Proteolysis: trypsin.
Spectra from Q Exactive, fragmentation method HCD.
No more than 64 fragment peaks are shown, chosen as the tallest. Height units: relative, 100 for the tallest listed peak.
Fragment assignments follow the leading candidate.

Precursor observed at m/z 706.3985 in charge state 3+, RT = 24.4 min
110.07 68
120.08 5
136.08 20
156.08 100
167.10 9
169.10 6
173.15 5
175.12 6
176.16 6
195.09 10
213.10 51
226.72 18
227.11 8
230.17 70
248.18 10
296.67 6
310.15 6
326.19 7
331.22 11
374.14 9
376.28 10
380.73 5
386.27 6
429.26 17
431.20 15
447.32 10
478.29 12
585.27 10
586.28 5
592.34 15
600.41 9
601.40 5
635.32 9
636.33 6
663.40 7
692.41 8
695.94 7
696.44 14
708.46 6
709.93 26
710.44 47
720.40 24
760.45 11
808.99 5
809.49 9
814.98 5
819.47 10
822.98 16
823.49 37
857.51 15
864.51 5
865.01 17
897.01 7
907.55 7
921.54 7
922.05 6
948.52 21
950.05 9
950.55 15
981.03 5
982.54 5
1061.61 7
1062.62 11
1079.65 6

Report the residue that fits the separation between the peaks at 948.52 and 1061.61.
Gap of 113.09 observed, consistent with residue mass 113.08 for leucine or isoleucine (L/I).

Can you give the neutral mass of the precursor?
2116.174 Da. Working: subtract the proton mass 1.00728 from the m/z, then multiply by 3.

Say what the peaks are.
{"y1": 156.08, "y2": 213.10, "y3": 326.19, "b1": 331.22, "b2": 478.29, "b3": 592.34, "b4": 720.40, "b5": 819.47, "b6": 948.52, "b7": 1061.61, "b8++": 709.93, "b10++": 822.98, "y2-H2O": 195.09, "y6-CH4SO": 635.32, "a4": 692.41, "internal PEM[Oxidation]": 374.14, "internal EIK[TMT6plex]": 600.41, "imm H": 110.07, "imm F": 120.08, "intact tag": 230.17}

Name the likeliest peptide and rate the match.
[TMT6plex]-TFNQVEIK[TMT6plex]PEM[Oxidation]IGH, 99%

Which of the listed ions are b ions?
b1, b2, b3, b4, b5, b6, b7, b8 and b10.

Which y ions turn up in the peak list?
y1, y2 and y3.

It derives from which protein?
Small ribosomal subunit protein uS19u (RPS15A, Q08112), residues 108 to 121; the same sequence is also encoded elsewhere (other genes: 13).

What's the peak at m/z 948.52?
The peak at m/z 948.52 is assigned to b6, which represents the first 6 residues (TFNQVE), charge 1+.